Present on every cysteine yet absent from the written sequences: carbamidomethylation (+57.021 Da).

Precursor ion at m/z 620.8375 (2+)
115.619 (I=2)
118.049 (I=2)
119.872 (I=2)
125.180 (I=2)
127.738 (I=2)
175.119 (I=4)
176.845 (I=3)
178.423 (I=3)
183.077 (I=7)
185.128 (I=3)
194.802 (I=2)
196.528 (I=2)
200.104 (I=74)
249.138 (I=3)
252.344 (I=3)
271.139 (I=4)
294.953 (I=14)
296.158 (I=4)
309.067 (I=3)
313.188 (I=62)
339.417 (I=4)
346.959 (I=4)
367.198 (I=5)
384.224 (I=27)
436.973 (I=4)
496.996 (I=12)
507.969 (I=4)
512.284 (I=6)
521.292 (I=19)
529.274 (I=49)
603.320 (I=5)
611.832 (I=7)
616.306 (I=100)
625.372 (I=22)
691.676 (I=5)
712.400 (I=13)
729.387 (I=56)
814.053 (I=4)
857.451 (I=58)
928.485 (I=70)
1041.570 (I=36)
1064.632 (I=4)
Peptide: AQLAQLSPQER [0.99]
Molecular formula: C52H89N17O18
Calculated mass: 1239.6571 Da
Mass error: +2.7 ppm
Measured neutral mass: 1239.660 Da
Residues the ladder does not order: A1-Q2, P8-E10
Marked peaks: 175.119 y1 +R, 529.274 y4 +PQE, 616.306 y5 +S, 729.387 y6 +L, 857.451 y7 +Q, 928.485 y8 +A, 1041.570 y9 +L, 521.292 y9^2, 200.104 b2 +AQ, 313.188 b3 +L, 384.224 b4 +A, 512.284 b5 +Q, 625.372 b6 +L, 712.400 b7 +S, 183.077 b2-NH3, 296.158 b3-NH3, 367.198 b4-NH3, 611.832 p-H2O^2, 185.128 int(LA)

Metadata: Derived from Homo sapiens. The fragments were produced by HCD.